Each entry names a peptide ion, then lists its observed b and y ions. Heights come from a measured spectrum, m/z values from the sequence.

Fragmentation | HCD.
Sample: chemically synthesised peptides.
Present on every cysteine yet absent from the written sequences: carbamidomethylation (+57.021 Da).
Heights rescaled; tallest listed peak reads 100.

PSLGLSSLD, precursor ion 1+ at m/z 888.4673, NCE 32
185.092|31 b2; 298.176|20 b3; 355.198|100 b4; 468.282|46 b5; 555.314|39 b6; 642.346|28 b7; 755.430|16 b8

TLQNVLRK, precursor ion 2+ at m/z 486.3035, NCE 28
147.113|32 y1; 215.139|34 b2; 303.214|5 y2; 343.198|6 b3; 379.238|39 y6²⁺; 413.251|2 b7²⁺; 416.298|14 y3; 435.780|22 y7²⁺
457.241|3 b4; 515.366|11 y4; 629.409|48 y5; 757.468|100 y6; 825.494|8 b7

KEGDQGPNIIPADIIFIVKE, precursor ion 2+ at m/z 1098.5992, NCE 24
276.155|50 y2; 854.949|100 b16²⁺; 911.491|100 b17²⁺; 961.025|50 b18²⁺; 1052.537|100 b10; 1144.661|100 y10

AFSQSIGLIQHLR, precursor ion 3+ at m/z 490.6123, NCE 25
175.119|2 y1; 219.113|18 b2; 288.203|2 y2; 306.145|3 b3; 333.706|3 y5²⁺; 418.759|10 y7²⁺; 425.262|5 y3; 475.301|8 y8²⁺
518.817|26 y9²⁺; 553.320|9 y4; 582.846|9 y10²⁺; 626.362|100 y11²⁺; 666.405|7 y5; 699.896|8 y12²⁺; 779.489|2 y6; 836.510|18 y7
949.594|3 y8; 1036.626|8 y9

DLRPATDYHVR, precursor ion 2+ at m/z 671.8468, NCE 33
175.119|21 y1; 229.118|4 b2; 274.187|2 y2; 385.219|11 b3; 411.246|2 y3; 479.741|9 y8²⁺; 535.257|6 b9²⁺; 557.791|3 y9²⁺
574.310|30 y4; 584.791|3 b10²⁺; 614.333|100 y10²⁺; 654.357|10 b6; 689.337|1 y5; 769.384|22 b7; 790.384|1 y6; 861.421|2 y7
932.447|6 b8; 958.474|29 y8; 1069.506|3 b9; 1168.575|2 b10

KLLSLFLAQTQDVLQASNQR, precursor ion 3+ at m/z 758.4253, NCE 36
175.119|25 y1; 242.186|5 b2; 303.178|11 y2; 355.270|14 b3; 408.273|2 b7²⁺; 417.220|18 y3; 442.302|9 b4; 504.252|52 y4
555.386|19 b5; 575.290|93 y5; 702.455|38 b6; 703.348|98 y6; 815.539|36 b7; 816.432|100 y7; 886.576|28 b8; 915.501|33 y8
916.487|8 y16²⁺; 1014.635|21 b9; 1030.528|45 y9; 1115.682|2 b10; 1158.586|12 y10; 1259.634|13 y11; 1358.768|9 b12; 1457.836|2 b13

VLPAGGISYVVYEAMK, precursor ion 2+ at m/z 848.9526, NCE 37
147.113|38 y1; 213.160|35 b2; 278.153|49 y2; 310.213|5 b3; 349.190|67 y3; 478.233|58 y4; 495.293|11 b6; 545.268|9 y9²⁺
641.296|100 y5; 740.365|82 y6; 742.876|7 y14²⁺; 839.433|56 y7; 1002.496|42 y8; 1089.529|95 y9; 1202.613|11 y10; 1259.634|15 y11
1316.656|53 y12; 1387.693|38 y13; 1484.745|15 y14

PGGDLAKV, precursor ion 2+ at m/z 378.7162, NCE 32
118.086|18 y1; 155.081|36 b2; 212.103|24 b3; 246.181|43 y2; 317.218|13 y3; 320.177|6 b7²⁺; 327.130|100 b4; 430.302|5 y4
440.214|25 b5; 511.251|9 b6; 545.329|23 y5; 602.351|66 y6; 659.372|49 y7

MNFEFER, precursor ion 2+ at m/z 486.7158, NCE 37
175.119|78 y1; 246.091|40 b2; 304.162|17 y2; 393.159|3 b3; 451.230|93 y3; 580.273|59 y4; 727.341|100 y5; 841.384|68 y6

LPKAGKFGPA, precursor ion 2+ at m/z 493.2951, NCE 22
187.108|4 y2; 211.144|11 b2; 244.129|2 y3; 339.239|10 b3; 388.227|80 y8²⁺; 391.198|2 y4; 410.276|8 b4; 436.753|100 y9²⁺
448.771|2 b9²⁺; 519.293|2 y5; 576.314|12 y6; 595.393|2 b6; 647.351|30 y7; 742.461|2 b7; 775.446|25 y8; 799.482|2 b8
872.499|3 y9

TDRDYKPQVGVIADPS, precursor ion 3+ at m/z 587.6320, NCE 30
203.103|100 y2; 217.082|1 b2; 318.130|7 y3; 373.183|1 b3; 488.210|5 b4; 552.278|7 b9²⁺; 580.788|6 b10²⁺; 630.323|22 b11²⁺
651.273|4 b5; 686.865|13 b12²⁺; 722.383|7 b13²⁺; 779.368|12 b6; 779.897|73 b14²⁺; 1004.480|2 b8; 1103.548|1 b9